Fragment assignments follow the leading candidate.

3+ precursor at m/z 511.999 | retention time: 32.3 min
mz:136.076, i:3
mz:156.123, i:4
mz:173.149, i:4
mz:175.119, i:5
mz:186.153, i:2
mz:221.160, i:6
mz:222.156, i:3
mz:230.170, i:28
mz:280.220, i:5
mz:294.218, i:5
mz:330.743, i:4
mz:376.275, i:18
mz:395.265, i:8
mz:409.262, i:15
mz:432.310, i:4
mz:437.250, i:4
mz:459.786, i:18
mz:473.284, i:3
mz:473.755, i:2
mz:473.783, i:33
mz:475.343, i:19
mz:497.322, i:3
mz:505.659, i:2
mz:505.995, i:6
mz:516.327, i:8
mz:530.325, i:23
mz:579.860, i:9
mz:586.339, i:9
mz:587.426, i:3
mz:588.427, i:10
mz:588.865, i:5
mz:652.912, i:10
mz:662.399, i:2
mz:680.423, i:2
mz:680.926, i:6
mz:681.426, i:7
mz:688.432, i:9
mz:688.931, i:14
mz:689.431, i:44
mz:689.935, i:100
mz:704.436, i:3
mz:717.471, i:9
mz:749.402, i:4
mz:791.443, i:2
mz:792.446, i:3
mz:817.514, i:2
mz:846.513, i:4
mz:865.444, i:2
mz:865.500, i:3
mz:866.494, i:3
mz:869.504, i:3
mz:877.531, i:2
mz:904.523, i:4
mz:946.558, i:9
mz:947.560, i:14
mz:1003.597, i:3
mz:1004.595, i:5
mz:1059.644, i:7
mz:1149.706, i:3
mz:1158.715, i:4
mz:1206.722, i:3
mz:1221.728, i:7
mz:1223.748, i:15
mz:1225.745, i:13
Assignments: intact tag at 230.170, b1++ at 294.218, y1+ at 376.275, b3++ at 409.262, b4++ at 473.783, y2+ at 475.343, precursor-H2O+++ at 505.995, b5++ at 530.325, b6++ at 579.860, b1+ at 587.426, y3+ at 588.427, y4+ at 717.471, b3+ at 817.514, y5+ at 846.513, b4+ at 946.558, y6+ at 947.560, b5+ at 1059.644, b6+ at 1158.715
Proposed peptide: (tmt)-K(tmt)TEEIVK(tmt) - confident, 99%
Mods: a TMT 6/10/11-plex tag on the N-terminus, a TMT 6/10/11-plex tag on K1 and a TMT 6/10/11-plex tag on K7; Formula: C61[13C]12H127N12[15N]3O19; Calculated mass: 1532.9746 Da; Explained intensity: 37%; Cleavages seen: 6 of 6; Protein match: Acyl-coenzyme A diphosphatase NUDT19 (Nudt19, P11930); Observed mass: 1532.975 Da; Residues whose order the peaks leave open: none

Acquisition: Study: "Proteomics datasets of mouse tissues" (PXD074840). The biological material was derived from Mus musculus. Sample conditions: strain: C57BL/6N; sex: male and female mixed in TMT set. Protease for the digest: trypsin. Fragmentation was carried out by HCD, with Orbitrap Exploris 240 as the instrument.